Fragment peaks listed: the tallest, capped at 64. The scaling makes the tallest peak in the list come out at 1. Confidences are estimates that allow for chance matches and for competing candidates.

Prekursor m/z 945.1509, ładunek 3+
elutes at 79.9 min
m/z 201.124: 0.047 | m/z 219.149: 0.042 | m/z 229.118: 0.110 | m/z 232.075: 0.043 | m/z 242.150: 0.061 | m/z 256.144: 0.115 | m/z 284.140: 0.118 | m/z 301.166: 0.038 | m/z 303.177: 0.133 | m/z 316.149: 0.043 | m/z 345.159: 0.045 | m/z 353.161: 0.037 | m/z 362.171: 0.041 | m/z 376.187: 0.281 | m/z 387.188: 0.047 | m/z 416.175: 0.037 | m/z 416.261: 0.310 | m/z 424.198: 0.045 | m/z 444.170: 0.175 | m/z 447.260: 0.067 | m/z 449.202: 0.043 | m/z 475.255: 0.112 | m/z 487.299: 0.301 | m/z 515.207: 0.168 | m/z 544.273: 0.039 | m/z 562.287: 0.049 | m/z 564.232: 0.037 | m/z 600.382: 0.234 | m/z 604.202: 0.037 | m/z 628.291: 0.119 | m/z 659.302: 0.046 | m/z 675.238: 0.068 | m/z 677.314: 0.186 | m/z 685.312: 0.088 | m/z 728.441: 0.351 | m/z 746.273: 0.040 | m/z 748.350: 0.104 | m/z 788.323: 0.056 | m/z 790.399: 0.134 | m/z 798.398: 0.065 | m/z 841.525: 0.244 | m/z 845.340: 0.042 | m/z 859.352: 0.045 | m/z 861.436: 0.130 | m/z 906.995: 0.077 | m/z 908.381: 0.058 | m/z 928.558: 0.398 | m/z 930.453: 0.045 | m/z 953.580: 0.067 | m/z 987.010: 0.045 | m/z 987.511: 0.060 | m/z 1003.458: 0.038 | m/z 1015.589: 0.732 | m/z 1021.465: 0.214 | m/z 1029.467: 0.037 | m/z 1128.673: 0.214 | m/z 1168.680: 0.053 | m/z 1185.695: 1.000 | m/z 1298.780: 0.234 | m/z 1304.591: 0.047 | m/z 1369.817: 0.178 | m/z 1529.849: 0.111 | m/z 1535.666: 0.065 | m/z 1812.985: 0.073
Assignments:
- 303.177: y2+
- 416.261: y3+
- 487.299: y4+
- 600.382: y5+
- 728.441: y6+
- 841.525: y7+
- 928.558: y8+
- 1015.589: y9+
- 1128.673: y10+
- 1185.695: y11+
- 1298.780: y12+
- 1369.817: y13+
- 1529.849: y14+
- 1812.985: y16+
- 906.995: y16++
- 987.010: y17++
- 229.118: b2+
- 376.187: b3+
- 475.255: b4+
- 562.287: b5+
- 677.314: b6+
- 790.399: b7+
- 861.436: b8+
- 1021.465: b9+
- 1304.591: b11+
- 1535.666: b13+
- 544.273: b5-H2O+
- 659.302: b6-H2O+
- 1003.458: b9-H2O+
- 201.124: a2+
- 447.260: a4+
- 232.075: internal AC[Carbamidomethyl]
- 242.150: internal LQ
- 256.144: internal PW-CO
- 284.140: internal PW
- 316.149: internal SDI
- 345.159: internal IAC[Carbamidomethyl]
- 362.171: internal DFV
- 387.188: internal SDIA
- 444.170: internal C[Carbamidomethyl]PW
- 449.202: internal DFVS
- 515.207: internal AC[Carbamidomethyl]PW
- 604.202: internal C[Carbamidomethyl]PWC[Carbamidomethyl]
- 628.291: internal PWC[Carbamidomethyl]AI
- 685.312: internal PWC[Carbamidomethyl]AIG
- 987.511: y17++ iso1
Candidates, best first: {"IDFVSDIAC[Carbamidomethyl]PWC[Carbamidomethyl]AIGLSSLQLALQR": "99%"}
PTMs: carbamidomethylation on C9 and carbamidomethylation on C12
Explained intensity: 89%
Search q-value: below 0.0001
Taxon: Cupriavidus necator
Observed mass: 2832.431 Da

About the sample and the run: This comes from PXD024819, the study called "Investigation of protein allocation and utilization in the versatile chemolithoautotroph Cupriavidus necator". Sample species: Cupriavidus necator H16. Recorded for this sample: strain: H16 (DSM 428); genome: GCA_000009285.2; material: whole cells; setting: chemostat steady state; medium: minimal medium, ammonium limitation (fructose carbon source); dilution rate: 0.20 per hour. The enzyme used for digestion was trypsin. The peptide ions were fragmented by HCD; the mass spectrometer was Q Exactive HF.